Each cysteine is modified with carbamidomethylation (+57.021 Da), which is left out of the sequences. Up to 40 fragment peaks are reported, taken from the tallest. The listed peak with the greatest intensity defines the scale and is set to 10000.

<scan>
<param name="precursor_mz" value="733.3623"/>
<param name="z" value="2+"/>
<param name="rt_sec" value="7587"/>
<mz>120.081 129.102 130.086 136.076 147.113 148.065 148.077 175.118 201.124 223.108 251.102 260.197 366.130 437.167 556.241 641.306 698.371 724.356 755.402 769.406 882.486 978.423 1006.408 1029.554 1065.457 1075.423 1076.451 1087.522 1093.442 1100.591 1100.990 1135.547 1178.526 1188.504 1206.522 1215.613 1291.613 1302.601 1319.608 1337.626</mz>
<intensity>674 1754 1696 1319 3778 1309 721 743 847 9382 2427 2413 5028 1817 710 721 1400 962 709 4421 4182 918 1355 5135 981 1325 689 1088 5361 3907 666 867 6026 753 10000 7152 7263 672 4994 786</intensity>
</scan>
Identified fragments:
m/z 147.113: y1 +K
m/z 260.197: y2 +I
m/z 698.371: y6
m/z 769.406: y7 +A
m/z 882.486: y8 +I
m/z 1029.554: y9 +F
m/z 1100.591: y10 +A
m/z 1215.613: y11 +D
m/z 251.102: b2 +SY
m/z 366.130: b3 +D
m/z 437.167: b4 +A
m/z 1006.408: b9
m/z 1093.442: b10 +S
m/z 1206.522: b11 +L
m/z 1319.608: b12 +I
m/z 129.102: y1-H2O
m/z 130.086: y1-NH3
m/z 1075.423: b10-H2O
m/z 1188.504: b11-H2O
m/z 223.108: a2
m/z 1178.526: a11
m/z 1291.613: a12
m/z 724.356: precursor-H2O++
m/z 201.124: SL internal
m/z 120.081: immonium F
m/z 136.076: immonium Y
Potential peptides: {"SYDAFIASESLIK with a sodium ion in place of a proton (+21.982 Da); the site is not settled": "fairly confident"}

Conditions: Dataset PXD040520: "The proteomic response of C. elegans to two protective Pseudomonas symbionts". The specimen is from Caenorhabditis elegans. Sample details: material: whole body; genotype: wild type; treatment: Pseudomonas lurida MYb11; time: 12 h post L4 (young adult); medium: peptone-free medium plates. The peptides come from proteins digested with trypsin. Tandem mass spectra were obtained on Orbitrap Fusion Lumos by means of HCD fragmentation.